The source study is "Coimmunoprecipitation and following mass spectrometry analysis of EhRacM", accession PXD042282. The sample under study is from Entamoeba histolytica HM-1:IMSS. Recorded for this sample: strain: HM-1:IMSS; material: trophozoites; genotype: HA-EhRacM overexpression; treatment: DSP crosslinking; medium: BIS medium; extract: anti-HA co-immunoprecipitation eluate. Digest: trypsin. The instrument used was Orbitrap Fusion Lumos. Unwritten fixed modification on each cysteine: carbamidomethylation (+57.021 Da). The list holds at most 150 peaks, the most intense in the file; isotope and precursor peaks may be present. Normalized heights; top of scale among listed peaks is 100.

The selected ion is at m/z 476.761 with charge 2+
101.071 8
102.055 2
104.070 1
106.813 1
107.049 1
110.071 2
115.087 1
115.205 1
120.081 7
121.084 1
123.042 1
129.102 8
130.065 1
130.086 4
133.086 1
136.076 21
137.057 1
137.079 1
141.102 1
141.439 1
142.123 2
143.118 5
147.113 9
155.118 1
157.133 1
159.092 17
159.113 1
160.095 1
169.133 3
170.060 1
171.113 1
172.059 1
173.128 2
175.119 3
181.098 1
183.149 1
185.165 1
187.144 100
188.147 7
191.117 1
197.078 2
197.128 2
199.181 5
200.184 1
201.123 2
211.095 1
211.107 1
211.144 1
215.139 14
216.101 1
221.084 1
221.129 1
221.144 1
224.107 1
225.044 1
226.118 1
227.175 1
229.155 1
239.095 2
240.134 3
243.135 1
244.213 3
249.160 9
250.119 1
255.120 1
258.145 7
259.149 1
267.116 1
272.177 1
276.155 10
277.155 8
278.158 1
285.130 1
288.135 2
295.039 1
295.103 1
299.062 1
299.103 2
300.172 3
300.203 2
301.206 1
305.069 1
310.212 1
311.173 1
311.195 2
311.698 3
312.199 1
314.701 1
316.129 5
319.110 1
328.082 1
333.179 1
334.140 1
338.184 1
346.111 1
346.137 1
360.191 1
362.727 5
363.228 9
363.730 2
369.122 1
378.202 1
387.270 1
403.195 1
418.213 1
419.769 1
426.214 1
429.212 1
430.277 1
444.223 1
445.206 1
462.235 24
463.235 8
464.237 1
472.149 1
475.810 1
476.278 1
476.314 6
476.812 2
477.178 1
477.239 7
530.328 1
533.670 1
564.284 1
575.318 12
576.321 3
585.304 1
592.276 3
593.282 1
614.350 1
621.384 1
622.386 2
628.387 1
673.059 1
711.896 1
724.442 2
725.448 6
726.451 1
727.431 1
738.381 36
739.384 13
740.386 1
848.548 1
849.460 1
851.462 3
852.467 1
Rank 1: TLYLWEK
Certainty: 99%
Modified residues: none | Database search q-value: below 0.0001 | Neutral mass: 951.507 Da
Fragment assignments: y1 147.113 | y2 276.155 | y3 462.235 | y4 575.318 | y5 738.381 | y6 851.462 | b2 215.139 | b3 378.202 | y1-H2O 129.102 | y1-NH3 130.086 | y2-H2O 258.145 | y3-H2O 444.223 | y3-NH3 445.206 | b2-H2O 197.128 | b3-H2O 360.191 | a2 187.144 | int(LY-CO) 249.160 | int(LW-CO) 272.177 | int(LY) 277.155 | int(WE-CO) 288.135 | int(LW) 300.172 | int(WE) 316.129 | int(LWE) 429.212 | int(YLW) 463.235 | int(LYLW) 576.321 | int(YLWE) 592.276 | imm(E) 102.055 | imm(Y) 136.076 | imm(W) 159.092 | imm(Y) isotope 137.079 | imm(W) isotope 160.095 | a2 isotope 188.147 | y2-H2O isotope 259.149 | int(LY) isotope 278.158 | int(YLW) isotope 464.237 | int(YLWE) isotope 593.282 | y5 isotope 739.384 | y5 2nd isotope 740.386 | y6 isotope 852.467